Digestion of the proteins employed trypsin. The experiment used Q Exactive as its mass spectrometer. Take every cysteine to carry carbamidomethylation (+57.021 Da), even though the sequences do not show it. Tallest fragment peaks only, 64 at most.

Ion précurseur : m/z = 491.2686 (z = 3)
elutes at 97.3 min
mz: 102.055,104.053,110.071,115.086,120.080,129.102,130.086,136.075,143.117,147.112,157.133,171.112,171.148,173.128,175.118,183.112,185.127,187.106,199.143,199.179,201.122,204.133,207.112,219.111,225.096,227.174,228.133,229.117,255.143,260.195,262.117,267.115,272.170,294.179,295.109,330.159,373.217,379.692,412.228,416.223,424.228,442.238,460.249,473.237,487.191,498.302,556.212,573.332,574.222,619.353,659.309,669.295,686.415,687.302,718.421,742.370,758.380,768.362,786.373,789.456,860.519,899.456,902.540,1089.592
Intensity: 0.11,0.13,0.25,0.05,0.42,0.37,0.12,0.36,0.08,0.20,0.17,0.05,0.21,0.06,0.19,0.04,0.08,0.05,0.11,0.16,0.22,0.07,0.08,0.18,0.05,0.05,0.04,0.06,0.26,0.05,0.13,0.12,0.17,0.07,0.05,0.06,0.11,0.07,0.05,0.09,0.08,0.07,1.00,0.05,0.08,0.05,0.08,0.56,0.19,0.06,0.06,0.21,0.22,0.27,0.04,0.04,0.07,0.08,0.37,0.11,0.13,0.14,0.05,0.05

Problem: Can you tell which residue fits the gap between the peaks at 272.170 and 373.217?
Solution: The distance between the peaks is 101.047, which fits the residue mass of threonine (T), 101.048.

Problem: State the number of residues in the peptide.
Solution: Length: 13 residues.

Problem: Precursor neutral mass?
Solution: (m/z − 1.00728) × 3 = 1470.784 Da.

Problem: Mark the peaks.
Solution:
175.118: y1
272.170: y2
373.217: y3
460.249: y4
573.332: y5
686.415: y6
487.191: b4
574.222: b5
687.302: b6
786.373: b7
899.456: b8
255.143: y2-NH3
442.238: y4-H2O
556.212: b5-H2O
669.295: b6-H2O
768.362: b7-H2O
207.112: a2
659.309: a6
758.380: a7
173.128: internal SL-CO
183.112: internal SL-H2O
199.179: internal LI-CO
201.122: internal SL
225.096: internal HS
227.174: internal LI
110.071: Imm-H
120.080: Imm-F

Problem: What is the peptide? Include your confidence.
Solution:
1. SFDHSLVLISTPR	0.99

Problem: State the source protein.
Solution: AIG1-type G domain-containing protein (LOC115581333, A0A671UDH9), residues 114 to 126 (shared; other genes: 10).